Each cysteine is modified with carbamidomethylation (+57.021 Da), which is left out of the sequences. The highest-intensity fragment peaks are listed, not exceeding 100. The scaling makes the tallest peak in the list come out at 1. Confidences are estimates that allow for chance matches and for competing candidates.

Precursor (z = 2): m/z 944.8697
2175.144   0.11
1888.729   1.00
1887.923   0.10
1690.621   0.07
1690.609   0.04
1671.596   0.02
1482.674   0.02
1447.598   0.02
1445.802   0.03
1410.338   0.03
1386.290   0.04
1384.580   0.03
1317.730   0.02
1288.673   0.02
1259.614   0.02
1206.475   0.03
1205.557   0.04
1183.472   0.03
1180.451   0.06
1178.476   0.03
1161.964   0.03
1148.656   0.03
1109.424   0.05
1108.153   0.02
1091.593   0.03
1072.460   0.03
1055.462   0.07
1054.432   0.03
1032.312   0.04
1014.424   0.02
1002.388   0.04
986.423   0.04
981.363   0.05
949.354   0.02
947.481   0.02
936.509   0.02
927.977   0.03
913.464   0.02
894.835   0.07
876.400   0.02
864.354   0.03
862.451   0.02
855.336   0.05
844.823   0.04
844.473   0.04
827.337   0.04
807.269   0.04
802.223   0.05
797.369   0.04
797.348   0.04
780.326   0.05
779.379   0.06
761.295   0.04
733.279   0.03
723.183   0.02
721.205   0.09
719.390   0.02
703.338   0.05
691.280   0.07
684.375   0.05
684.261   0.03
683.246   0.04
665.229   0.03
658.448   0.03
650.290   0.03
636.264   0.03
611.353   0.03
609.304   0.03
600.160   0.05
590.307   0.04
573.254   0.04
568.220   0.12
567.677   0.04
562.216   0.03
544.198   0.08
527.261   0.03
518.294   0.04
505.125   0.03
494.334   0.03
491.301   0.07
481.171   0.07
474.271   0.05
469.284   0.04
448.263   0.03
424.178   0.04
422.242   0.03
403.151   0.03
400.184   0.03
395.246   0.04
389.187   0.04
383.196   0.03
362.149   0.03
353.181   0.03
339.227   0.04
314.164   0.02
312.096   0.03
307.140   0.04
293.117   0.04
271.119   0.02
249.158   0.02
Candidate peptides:
1. TVMDDFAQFLDTCCK with a potassium ion in place of a proton (+37.956 Da); the site is not settled - 90%
From protein: Albumin (Alb, P07724) | Protein positions: 570-584 | Organism: Mus musculus | Neutral mass: 1887.725 Da
Fragment matches:
| m/z | ion |
|---|---|
| 307.140 | y2 |
| 544.198 | b5-H2O |
| 562.216 | b5 |
| 568.220 | y4 |
| 691.280 | b6-H2O |
| 721.205 | y5 |
| 780.326 | b7 |
| 844.823 | y13++ |
| 981.363 | y7 |
| 1055.462 | b9 |
| 1109.424 | y8 |
| 1180.451 | y9 |
| 1671.596 | y13-NH3 |
| 1888.729 | precursor |

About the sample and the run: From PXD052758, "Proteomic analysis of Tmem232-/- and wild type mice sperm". The sample was prepared from Mus musculus. Recorded for this sample: material: sperm from caudal epididymis; time: 8 weeks old; multiplexed genotypes: Tmem232 knockout and wild type. Proteolysis was carried out with trypsin. MS/MS acquired on timsTOF Pro. Processing: isotope clusters collapsed and converted to charge 1; other peaks left as measured.